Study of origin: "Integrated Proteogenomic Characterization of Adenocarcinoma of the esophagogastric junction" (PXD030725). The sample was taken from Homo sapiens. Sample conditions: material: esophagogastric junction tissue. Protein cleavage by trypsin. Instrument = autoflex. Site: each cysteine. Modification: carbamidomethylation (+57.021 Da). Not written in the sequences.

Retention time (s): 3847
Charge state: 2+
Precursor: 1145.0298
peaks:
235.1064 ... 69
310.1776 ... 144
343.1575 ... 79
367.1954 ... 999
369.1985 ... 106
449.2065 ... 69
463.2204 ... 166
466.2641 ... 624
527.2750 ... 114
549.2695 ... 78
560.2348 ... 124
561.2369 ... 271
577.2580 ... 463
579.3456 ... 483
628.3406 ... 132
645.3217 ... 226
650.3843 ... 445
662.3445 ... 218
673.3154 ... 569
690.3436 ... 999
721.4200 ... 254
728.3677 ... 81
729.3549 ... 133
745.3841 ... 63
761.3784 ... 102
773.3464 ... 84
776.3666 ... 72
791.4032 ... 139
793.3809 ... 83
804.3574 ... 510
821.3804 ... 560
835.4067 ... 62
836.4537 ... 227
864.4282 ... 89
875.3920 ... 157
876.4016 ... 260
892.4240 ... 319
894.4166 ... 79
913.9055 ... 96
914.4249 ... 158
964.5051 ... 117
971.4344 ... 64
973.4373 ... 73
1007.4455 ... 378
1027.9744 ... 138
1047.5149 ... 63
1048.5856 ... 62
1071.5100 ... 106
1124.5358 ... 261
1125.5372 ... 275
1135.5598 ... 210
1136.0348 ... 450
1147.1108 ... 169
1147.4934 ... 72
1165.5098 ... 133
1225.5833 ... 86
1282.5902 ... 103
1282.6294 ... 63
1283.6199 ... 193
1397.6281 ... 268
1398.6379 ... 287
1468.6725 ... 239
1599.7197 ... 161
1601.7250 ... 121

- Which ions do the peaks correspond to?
  - 367.1954: y3
- 690.3436: b6
- 466.2641: y4
- 673.3154: b6-17
- 821.3804: b7
- 804.3574: b7-17
- 579.3456: y5
- 577.2580: b5
- 650.3843: y6
- 1007.4455: b9
- 892.4240: b8
- 1398.6379: y13 M+1
- 1125.5372: y10 M+1
- 1397.6281: y13
- 1124.5358: y10
- 721.4200: y7
- 1468.6725: y14
- 836.4537: y8
- 662.3445: a6
- 463.2204: b4
- 1599.7197: y15
- 875.3920: b8-17
- 310.1776: y2
- 1027.9744: y19^2
- 1165.5098: b11
- 560.2348: b5-17
- 964.5051: y9
- 864.4282: a8
- 1225.5833: y11
- 343.1575: int(IDN)
- 1147.4934: b11-18
- 235.1064: b2
- 971.4344: y18^2

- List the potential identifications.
  AYIDNLMADGTCQDAAIVGYK, probability 0.99